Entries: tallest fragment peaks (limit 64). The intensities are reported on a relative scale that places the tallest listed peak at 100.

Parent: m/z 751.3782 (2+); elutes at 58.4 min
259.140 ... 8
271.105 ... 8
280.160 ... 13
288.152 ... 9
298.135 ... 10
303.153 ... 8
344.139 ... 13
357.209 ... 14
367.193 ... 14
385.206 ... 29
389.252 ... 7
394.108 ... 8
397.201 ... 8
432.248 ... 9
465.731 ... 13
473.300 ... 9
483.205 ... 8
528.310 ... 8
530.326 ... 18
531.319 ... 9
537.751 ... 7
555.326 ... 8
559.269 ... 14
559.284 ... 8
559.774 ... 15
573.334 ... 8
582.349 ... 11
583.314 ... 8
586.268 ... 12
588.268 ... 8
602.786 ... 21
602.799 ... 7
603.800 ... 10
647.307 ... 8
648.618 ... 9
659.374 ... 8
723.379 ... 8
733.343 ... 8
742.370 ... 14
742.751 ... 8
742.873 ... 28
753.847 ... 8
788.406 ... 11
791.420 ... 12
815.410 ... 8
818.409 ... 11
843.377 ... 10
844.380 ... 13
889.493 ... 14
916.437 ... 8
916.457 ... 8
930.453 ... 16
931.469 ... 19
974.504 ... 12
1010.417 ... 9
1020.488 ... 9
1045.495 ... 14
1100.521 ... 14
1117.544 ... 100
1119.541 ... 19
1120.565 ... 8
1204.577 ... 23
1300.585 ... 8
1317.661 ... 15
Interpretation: PSLSPTMEEGNIVK (99%)
Modified residues: none | Cleavages seen: 9 of 13 | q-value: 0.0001 | Peptide ends: one end was not made by the enzyme | Order taken from the database: P1-S2, N11-K14
Labelled peaks: b3-H2O (280.160), int SLS (288.152), a4 (357.209), b4-H2O (367.193), b4 (385.206), y4 (473.300), y5 (530.326), y10^2+ (559.284), b6 (583.314), y11^2+ (602.799), y6 (659.374), precursor-H2O^2+ (742.370), precursor-NH3^2+ (742.873), y7 (788.406), b8 (843.377), y9 (1020.488), y10-NH3 (1100.521), y10 (1117.544), y11 (1204.577), y12 (1317.661)

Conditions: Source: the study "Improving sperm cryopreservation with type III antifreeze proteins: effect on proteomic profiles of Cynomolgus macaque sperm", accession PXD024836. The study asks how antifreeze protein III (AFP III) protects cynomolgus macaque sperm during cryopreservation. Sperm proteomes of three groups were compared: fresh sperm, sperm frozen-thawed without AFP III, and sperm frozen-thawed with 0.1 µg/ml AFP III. Sample details: organism: Macaca fascicularis; material: sperm. For digestion, trypsin was used. Tandem mass spectra were obtained on timsTOF Pro.